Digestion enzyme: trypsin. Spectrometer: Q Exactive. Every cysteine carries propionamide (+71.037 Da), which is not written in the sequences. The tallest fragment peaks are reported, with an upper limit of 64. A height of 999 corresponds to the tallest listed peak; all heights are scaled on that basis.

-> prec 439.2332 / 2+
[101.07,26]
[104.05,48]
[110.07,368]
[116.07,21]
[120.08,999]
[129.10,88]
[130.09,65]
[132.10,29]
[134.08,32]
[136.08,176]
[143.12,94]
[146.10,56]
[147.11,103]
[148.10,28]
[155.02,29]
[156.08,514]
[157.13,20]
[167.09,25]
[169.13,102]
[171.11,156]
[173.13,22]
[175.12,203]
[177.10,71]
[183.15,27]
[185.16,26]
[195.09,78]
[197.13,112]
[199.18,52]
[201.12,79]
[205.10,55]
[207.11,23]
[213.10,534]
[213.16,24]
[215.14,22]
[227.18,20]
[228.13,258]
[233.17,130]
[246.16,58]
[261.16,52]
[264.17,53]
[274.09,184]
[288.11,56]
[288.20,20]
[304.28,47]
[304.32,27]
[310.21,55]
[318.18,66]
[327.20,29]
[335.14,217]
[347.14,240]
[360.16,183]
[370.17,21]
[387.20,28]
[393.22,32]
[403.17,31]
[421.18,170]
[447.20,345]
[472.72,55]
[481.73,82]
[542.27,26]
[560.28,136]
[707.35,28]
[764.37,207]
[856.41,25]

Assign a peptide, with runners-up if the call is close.
1. IGFLSFGH - confident, 99%

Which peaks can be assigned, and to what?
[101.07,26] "?"
[104.05,48] "?"
[110.07,368] "immonium H"
[116.07,21] "?"
[120.08,999] "immonium F"
[129.10,88] "?"
[130.09,65] "?"
[132.10,29] "?"
[134.08,32] "?"
[136.08,176] "?"
[143.12,94] "a2"
[146.10,56] "?"
[147.11,103] "?"
[148.10,28] "?"
[155.02,29] "?"
[156.08,514] "y1"
[157.13,20] "?"
[167.09,25] "?"
[169.13,102] "?"
[171.11,156] "b2"
[173.13,22] "internal LS-CO"
[175.12,203] "?"
[177.10,71] "internal GF-CO"
[183.15,27] "?"
[185.16,26] "?"
[195.09,78] "y2-H2O"
[197.13,112] "?"
[199.18,52] "?"
[201.12,79] "internal LS"
[205.10,55] "internal GF"
[207.11,23] "?"
[213.10,534] "y2"
[213.16,24] "?"
[215.14,22] "?"
[227.18,20] "?"
[228.13,258] "?"
[233.17,130] "internal FL-CO"
[246.16,58] "?"
[261.16,52] "internal FL"
[264.17,53] "?"
[274.09,184] "?"
[288.11,56] "?"
[288.20,20] "?"
[304.28,47] "?"
[304.32,27] "?"
[310.21,55] "?"
[318.18,66] "b3"
[327.20,29] "?"
[335.14,217] "?"
[347.14,240] "?"
[360.16,183] "y3"
[370.17,21] "?"
[387.20,28] "?"
[393.22,32] "?"
[403.17,31] "?"
[421.18,170] "?"
[447.20,345] "y4"
[472.72,55] "?"
[481.73,82] "?"
[542.27,26] "y5-H2O"
[560.28,136] "y5"
[707.35,28] "y6"
[764.37,207] "y7"
[856.41,25] "?"

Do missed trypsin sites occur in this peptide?
None were missed.

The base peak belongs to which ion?
Ion immonium F is the peak at m/z 120.08: the immonium ion of phenylalanine.

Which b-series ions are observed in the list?
b2 and b3.